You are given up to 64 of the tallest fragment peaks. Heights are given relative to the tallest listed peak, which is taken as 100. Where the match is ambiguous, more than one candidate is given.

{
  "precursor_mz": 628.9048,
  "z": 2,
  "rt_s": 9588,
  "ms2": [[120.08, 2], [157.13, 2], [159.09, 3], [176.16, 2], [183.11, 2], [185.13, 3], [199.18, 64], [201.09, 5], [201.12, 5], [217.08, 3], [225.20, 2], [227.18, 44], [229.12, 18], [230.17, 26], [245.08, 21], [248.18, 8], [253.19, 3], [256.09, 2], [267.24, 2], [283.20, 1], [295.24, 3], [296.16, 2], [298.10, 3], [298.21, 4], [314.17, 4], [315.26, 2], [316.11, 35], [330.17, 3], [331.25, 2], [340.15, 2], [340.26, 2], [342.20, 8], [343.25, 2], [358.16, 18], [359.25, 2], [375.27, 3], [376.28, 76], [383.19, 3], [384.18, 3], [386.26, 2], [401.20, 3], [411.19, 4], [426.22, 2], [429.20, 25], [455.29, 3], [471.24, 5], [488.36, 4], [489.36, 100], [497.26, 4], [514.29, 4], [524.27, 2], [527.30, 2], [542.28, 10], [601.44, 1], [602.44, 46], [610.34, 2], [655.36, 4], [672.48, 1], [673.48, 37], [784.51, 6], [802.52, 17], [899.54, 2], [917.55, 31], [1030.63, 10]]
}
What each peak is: 376.28 -> y1 +K[TMT6plex] | 489.36 -> y2 +L | 602.44 -> y3 +I | 673.48 -> y4 +A | 802.52 -> y5 +E | 917.55 -> y6 +D | 1030.63 -> y7 +I | 227.18 -> b2 +LL | 340.26 -> b3 +I | 455.29 -> b4 +D | 655.36 -> b6 +EA | 359.25 -> y1-NH3 | 784.51 -> y5-H2O | 899.54 -> y6-H2O | 199.18 -> a2 | 157.13 -> int AI-CO | 185.13 -> int AI | 201.09 -> int EA | 201.12 -> int ID-CO | 217.08 -> int DE-CO | 229.12 -> int ID | 245.08 -> int DE | 296.16 -> int EAI-H2O | 298.10 -> int DEA-H2O | 298.21 -> int AIL | 314.17 -> int EAI | 316.11 -> int DEA | 340.15 -> int IDE-H2O | 342.20 -> int LID | 358.16 -> int IDE | 429.20 -> int IDEA | 471.24 -> int LIDE | 230.17 -> whole tag
Shortlist:
- LLIDEAILK[TMT6plex], probability 99%
Mods: a TMT 6/10/11-plex tag on K9 | Elemental formula: C56[13C]4H106N11[15N]O16 | Precursor mass error: -0.3 ppm | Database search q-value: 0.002 | Source protein: Serine--tRNA ligase, cytoplasmic (SARS1, P49591) | Protein positions: 108-116 | Protein's organism: Homo sapiens | Measured neutral mass: 1255.795 Da | Order taken from the database: none

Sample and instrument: This one is from Homo sapiens. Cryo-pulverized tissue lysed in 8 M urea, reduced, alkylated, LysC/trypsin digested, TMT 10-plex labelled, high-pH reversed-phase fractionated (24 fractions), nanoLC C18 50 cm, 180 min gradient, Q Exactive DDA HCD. Enzymatic digestion was performed using trypsin. Instrument used: Q Exactive. Fragmentation used: HCD.